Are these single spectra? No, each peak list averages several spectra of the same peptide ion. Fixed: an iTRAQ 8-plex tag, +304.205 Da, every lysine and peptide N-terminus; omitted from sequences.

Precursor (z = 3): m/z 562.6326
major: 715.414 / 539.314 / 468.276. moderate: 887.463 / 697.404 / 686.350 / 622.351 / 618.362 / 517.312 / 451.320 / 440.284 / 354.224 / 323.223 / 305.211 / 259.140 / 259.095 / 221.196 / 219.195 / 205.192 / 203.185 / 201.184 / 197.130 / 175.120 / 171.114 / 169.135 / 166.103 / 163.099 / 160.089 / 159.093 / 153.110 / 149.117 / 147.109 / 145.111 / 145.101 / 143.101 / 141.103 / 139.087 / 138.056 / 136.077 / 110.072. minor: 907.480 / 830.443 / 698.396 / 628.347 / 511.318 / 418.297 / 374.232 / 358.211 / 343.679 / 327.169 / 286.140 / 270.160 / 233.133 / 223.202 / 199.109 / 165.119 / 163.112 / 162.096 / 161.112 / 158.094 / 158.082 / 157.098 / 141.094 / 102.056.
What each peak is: imm. Y at 136.077, y1-NH3 at 158.094, internal IG at 171.114, y1 at 175.120, internal PT at 199.109, y2-NH3 at 259.140, internal IGD at 286.140, tag ion at 305.211, internal PTGA at 327.169, y7++ at 358.211, a1 at 440.284, b1 at 468.276, a2 at 511.318, y5 at 517.312, b2 at 539.314, y6 at 618.362, b3-CH4SO at 622.351, b3 at 686.350, y7-H2O at 697.404, y7-NH3 at 698.396, y7 at 715.414, y8 at 830.443, y9 at 887.463, b6-CH4SO at 907.480
Peptide matches:
1. YAM(+15.99)IGDPTGALTR	near certain
Modifications: oxidation on M3 | Molecular formula: C66[13C]7H120N19[15N]O23S | Calculated mass: 1684.8761 Da | Share of listed intensity explained: 50% | Organism: Escherichia coli | Order not shown by the fragments: G9-T12

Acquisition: Species: Escherichia coli. The fragments were produced by HCD.